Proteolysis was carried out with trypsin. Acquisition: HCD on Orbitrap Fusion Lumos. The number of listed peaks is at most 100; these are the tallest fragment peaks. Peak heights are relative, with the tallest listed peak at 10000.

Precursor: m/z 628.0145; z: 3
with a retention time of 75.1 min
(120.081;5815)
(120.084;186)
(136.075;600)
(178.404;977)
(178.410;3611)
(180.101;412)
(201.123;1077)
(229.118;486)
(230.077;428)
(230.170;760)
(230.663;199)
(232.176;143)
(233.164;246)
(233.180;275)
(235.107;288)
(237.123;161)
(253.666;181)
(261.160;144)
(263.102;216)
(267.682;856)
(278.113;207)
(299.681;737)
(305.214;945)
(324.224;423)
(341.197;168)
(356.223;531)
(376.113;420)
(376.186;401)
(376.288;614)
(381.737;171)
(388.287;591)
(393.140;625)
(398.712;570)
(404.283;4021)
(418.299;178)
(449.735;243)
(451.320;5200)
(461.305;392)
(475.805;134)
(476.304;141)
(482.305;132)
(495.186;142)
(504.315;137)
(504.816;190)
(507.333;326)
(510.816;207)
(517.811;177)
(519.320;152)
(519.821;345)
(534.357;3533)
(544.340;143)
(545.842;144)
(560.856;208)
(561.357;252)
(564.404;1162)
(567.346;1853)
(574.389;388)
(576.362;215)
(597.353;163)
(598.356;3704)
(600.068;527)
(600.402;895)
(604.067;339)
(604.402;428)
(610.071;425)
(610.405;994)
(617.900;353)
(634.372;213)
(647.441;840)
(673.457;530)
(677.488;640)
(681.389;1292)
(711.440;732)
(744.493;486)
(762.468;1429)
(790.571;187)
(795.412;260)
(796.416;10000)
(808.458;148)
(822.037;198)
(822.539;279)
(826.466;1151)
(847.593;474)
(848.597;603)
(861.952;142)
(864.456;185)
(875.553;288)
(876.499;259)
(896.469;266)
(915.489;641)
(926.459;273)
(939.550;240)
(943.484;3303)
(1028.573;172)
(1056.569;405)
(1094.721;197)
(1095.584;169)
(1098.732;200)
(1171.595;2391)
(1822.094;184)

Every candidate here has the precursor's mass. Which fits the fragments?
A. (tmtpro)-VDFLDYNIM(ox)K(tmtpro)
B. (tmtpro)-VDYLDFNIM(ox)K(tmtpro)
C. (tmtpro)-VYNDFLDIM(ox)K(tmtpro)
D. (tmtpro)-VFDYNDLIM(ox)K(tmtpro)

Answer: C
Number of matched b and y ions: 7 for A, 7 for B, 14 for C and 9 for D.

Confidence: 99%
Interpreted peaks:
451.320 → y1
598.356 → y2
299.681 → y2^2
711.440 → y3
356.223 → y3^2
826.466 → y4
939.550 → y5
404.283 → b1
567.346 → b2
681.389 → b3
796.416 → b4
943.484 → b5
1056.569 → b6
1171.595 → b7
534.357 → y2-CH4SO
267.682 → y2-CH4SO^2
647.441 → y3-CH4SO
324.224 → y3-CH4SO^2
762.468 → y4-CH4SO
808.458 → y4-H2O
875.553 → y5-CH4SO
926.459 → b5-NH3
376.288 → a1
915.489 → a5
1028.573 → a6
201.123 → internal LD-CO
229.118 → internal LD
230.077 → internal ND
233.164 → internal FL-CO
235.107 → internal DF-CO
261.160 → internal FL
263.102 → internal DF
278.113 → internal YN
376.186 → internal DFL
393.140 → internal YND
120.081 → imm(F)
136.075 → imm(Y)
305.214 → whole tag